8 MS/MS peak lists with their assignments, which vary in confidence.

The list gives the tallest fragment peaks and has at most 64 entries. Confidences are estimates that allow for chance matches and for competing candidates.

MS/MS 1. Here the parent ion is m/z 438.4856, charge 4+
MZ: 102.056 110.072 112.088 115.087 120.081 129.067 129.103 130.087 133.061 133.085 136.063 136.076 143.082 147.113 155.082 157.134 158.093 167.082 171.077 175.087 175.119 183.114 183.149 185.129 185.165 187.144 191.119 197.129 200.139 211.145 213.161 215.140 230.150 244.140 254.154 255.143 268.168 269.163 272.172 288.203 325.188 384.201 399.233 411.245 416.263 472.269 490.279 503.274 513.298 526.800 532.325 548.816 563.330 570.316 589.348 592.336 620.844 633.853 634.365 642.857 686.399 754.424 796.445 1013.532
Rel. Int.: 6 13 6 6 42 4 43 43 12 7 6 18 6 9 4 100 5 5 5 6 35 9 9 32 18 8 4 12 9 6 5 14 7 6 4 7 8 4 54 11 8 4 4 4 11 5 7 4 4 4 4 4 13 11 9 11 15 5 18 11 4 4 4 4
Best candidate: ALALTSATKPTRTS(+79.97)PR - 65%; else ALALTSAT(+79.97)KPTRTSPR - 15%; else ALALTSATKPT(+79.97)RTSPR - 5%; else ALALTSATKPTRT(+79.97)SPR - 5%
These differ only in where the modification sits.
Organism: Neurospora crassa
Fragment matches for the first candidate: 175.119 y1 | 272.172 y2 | 185.129 b2 | 158.093 y1-NH3 | 255.143 y2-NH3 | 796.445 y7-H3PO4 | 513.298 y9-H3PO4++ | 548.816 y10-H3PO4++ | 592.336 y11-H3PO4++ | 642.857 y12-H3PO4++ | 157.134 a2 | 112.088 imm. R-NH3

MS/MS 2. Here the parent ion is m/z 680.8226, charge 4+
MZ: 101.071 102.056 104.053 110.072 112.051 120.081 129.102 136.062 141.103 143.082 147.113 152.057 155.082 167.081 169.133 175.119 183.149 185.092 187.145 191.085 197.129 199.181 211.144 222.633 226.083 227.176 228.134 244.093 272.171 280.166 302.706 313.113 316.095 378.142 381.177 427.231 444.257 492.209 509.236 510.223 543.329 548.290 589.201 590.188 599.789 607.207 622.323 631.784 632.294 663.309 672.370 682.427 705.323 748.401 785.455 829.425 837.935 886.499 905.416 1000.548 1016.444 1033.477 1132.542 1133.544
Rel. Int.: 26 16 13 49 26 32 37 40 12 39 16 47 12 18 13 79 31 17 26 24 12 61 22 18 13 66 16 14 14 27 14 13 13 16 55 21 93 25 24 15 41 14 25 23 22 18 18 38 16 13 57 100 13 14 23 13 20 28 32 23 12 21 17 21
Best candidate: QDSLT(+79.97)IPLS(+79.97)PSVANHNTIEVPATR - 35%; else QDS(+79.97)LTIPLS(+79.97)PSVANHNTIEVPATR - 35%; else QDSLT(+79.97)IPLSPS(+79.97)VANHNTIEVPATR - 5%; else QDS(+79.97)LTIPLSPS(+79.97)VANHNTIEVPATR - 5%
These differ only in where the modification sits.
Fragment matches for the first candidate: 175.119 y1 | 444.257 y4 | 222.633 y4++ | 543.329 y5 | 272.171 y5++ | 672.370 y6 | 785.455 y7 | 886.499 y8 | 1000.548 y9 | 244.093 b2 | 427.231 y4-NH3 | 837.935 y16-H3PO4++ | 226.083 b2-H2O | 313.113 b3-H2O | 607.207 b5-H2O | 1016.444 b18-NH3++ | 101.071 a1 | 378.142 int(PLS(+79.97)) | 102.056 imm. E | 110.072 imm. H

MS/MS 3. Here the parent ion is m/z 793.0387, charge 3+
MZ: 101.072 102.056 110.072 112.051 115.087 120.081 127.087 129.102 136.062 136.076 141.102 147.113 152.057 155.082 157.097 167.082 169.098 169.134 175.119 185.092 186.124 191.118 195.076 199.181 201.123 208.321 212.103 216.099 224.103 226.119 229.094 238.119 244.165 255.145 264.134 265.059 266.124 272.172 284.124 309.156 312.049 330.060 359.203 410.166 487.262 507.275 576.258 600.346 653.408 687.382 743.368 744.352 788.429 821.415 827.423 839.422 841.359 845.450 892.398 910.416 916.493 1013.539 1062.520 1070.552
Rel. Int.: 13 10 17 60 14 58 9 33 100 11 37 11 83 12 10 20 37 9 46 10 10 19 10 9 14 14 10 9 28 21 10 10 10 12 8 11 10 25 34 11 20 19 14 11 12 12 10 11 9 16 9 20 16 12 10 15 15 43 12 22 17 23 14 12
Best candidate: KSPSQESLPADS(+79.97)GPAGTSLQSPR - 55%; else KSPSQES(+79.97)LPADSGPAGTSLQSPR - 20%; else KS(+79.97)PSQESLPADSGPAGTSLQSPR - 20%; else KSPS(+79.97)QESLPADSGPAGTSLQSPR - 5%
These differ only in where the modification sits.
Organism: Neurospora crassa
Fragment matches for the first candidate: 175.119 y1 | 272.172 y2 | 359.203 y3 | 487.262 y4 | 600.346 y5 | 687.382 y6 | 788.429 y7 | 845.450 y8 | 916.493 y9 | 1013.539 y10 | 507.275 y10++ | 1070.552 y11 | 157.097 b3++ | 744.352 b7 | 255.145 y2-NH3 | 839.422 b8-H2O | 226.119 int(GPA) | 284.124 int(PAD) | 101.072 imm. Q | 102.056 imm. E

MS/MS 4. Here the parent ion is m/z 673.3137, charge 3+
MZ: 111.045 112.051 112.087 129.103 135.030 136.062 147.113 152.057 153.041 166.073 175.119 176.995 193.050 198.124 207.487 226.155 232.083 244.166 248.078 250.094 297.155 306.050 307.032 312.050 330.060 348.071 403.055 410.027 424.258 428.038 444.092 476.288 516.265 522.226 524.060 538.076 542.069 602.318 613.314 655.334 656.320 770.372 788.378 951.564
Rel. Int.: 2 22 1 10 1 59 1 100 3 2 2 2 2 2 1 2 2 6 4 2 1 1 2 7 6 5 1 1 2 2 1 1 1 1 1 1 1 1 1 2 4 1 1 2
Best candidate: KSDVSEAAT(+79.97)PSSKKPT(+79.97)PK - 70%; else KSDVSEAAT(+79.97)PSS(+79.97)KKPTPK - 5%
These differ only in where the modification sits.
Fragment matches for the first candidate: 147.113 y1 | 244.166 y2 | 522.226 y4 | 788.378 b8 | 129.103 y1-H2O | 226.155 y2-H2O | 424.258 y4-H3PO4 | 951.564 y9-H3PO4 | 476.288 y9-H3PO4++ | 516.265 y9-H2O++ | 602.318 y11-H3PO4++ | 198.124 b2-H2O | 770.372 b8-H2O

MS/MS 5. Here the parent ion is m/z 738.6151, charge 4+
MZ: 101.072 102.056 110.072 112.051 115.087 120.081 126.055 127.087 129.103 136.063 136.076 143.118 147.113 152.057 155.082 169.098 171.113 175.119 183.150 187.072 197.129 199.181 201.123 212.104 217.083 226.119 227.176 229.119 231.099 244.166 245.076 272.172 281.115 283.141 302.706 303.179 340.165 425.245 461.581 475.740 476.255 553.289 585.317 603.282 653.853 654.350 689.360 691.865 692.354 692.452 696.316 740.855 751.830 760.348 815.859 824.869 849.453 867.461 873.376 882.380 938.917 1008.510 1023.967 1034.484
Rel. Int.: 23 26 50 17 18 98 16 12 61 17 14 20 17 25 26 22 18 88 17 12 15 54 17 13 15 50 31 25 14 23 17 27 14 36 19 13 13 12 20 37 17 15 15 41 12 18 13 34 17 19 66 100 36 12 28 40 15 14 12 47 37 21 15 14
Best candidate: AT(+79.97)PPVSFGPASPLHVNPPPPSTDNIHPK - 40%; else ATPPVSFGPAS(+79.97)PLHVNPPPPSTDNIHPK - 10%; else ATPPVS(+79.97)FGPASPLHVNPPPPSTDNIHPK - 10%
These differ only in where the modification sits.
Fragment matches for the first candidate: 147.113 y1 | 244.166 y2 | 1008.510 y9 | 553.289 y10++ | 129.103 y1-H2O | 155.082 b2-H3PO4 | 110.072 imm. H | 120.081 imm. F

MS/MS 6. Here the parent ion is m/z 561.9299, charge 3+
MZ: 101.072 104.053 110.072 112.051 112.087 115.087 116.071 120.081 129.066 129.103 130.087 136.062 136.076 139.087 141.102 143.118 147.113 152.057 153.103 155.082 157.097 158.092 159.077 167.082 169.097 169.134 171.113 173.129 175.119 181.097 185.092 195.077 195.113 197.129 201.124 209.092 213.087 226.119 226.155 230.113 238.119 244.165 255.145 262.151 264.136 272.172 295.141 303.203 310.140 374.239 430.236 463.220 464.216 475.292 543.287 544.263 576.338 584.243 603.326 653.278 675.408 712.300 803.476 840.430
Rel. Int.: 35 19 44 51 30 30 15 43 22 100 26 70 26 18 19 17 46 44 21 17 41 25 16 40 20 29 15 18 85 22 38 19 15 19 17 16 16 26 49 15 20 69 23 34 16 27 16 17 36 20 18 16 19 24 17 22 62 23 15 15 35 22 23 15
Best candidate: MGT(+79.97)PSAGAGAGAVTTAGVK - 55%; else MGTPS(+79.97)AGAGAGAVTTAGVK - 45%
These differ only in where the modification sits.
Organism: Neurospora crassa
Fragment matches for the first candidate: 147.113 y1 | 303.203 y3 | 374.239 y4 | 475.292 y5 | 576.338 y6 | 675.408 y7 | 803.476 y9 | 129.103 y1-H2O | 130.087 y1-NH3 | 584.243 b7-H3PO4 | 712.300 b9-H3PO4 | 104.053 imm. M

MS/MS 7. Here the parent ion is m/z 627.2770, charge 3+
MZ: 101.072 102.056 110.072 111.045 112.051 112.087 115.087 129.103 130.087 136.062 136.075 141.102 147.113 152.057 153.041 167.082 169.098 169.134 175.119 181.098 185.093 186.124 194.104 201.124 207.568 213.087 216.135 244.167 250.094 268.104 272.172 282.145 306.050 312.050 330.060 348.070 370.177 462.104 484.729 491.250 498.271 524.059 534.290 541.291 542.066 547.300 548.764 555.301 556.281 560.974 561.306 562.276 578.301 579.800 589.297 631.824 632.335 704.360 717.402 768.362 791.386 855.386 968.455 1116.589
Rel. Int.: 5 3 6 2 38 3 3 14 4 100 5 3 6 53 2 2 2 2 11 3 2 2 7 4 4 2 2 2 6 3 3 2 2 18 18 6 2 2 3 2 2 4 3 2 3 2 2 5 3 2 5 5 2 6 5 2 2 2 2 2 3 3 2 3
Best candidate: QGSKS(+79.97)SEQLSSM(+15.99)SGGSVK - 40%; else QGSKSS(+79.97)EQLSSM(+15.99)SGGSVK - 30%; else QGS(+79.97)KSSEQLSSM(+15.99)SGGSVK - 20%
These differ only in where the modification sits.
Organism: Neurospora crassa
Fragment matches for the first candidate: 147.113 y1 | 534.290 y6 | 768.362 y8 | 855.386 y9 | 968.455 y10 | 548.764 y11++ | 129.103 y1-H2O | 130.087 y1-NH3 | 704.360 y8-CH4SO | 791.386 y9-CH4SO | 101.072 a1 | 102.056 imm. E

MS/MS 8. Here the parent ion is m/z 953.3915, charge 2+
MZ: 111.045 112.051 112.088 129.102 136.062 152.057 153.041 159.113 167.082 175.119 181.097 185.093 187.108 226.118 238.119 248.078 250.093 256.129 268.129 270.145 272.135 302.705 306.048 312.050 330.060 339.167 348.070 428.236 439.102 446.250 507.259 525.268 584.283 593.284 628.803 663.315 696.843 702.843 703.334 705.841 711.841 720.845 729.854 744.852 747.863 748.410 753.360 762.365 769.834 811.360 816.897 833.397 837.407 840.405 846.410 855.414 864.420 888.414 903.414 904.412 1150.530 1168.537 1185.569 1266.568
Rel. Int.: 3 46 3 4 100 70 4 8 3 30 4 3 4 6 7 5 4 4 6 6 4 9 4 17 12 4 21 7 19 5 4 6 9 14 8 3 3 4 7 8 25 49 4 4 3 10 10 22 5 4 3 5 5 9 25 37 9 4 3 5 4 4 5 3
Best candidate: SVT(+79.97)PSAPS(+79.97)SVTNGDRDR - 45%; else SVT(+79.97)PSAPSS(+79.97)VTNGDRDR - 25%; else SVT(+79.97)PSAPSSVT(+79.97)NGDRDR - 15%
These differ only in where the modification sits.
Organism: Neurospora crassa
Fragment matches for the first candidate: 175.119 y1 | 446.250 y3 | 769.834 y14++ | 187.108 b2 | 272.135 y2-H2O | 428.236 y3-H2O | 1185.569 y11-H3PO4 | 593.284 y11-H3PO4++ | 628.803 y12-H3PO4++ | 720.845 y14-H3PO4++ | 811.360 y15-H3PO4++ | 270.145 b3-H3PO4 | 525.268 b6-H3PO4 | 159.113 a2 | 904.412 prec-H3PO4++ | 238.119 int(PSA-H2O) | 256.129 int(PSA) | 112.088 imm. R-NH3

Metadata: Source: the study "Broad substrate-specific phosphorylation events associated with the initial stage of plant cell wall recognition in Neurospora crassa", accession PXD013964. Species of origin: Neurospora crassa. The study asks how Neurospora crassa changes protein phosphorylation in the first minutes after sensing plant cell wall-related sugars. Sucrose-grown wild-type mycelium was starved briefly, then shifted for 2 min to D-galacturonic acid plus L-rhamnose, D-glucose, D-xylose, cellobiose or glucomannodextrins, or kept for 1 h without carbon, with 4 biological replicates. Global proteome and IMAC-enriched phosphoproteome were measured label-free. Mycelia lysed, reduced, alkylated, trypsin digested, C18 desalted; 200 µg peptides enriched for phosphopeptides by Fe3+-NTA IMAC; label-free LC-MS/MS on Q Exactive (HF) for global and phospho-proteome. Proteins were subjected to digestion with trypsin.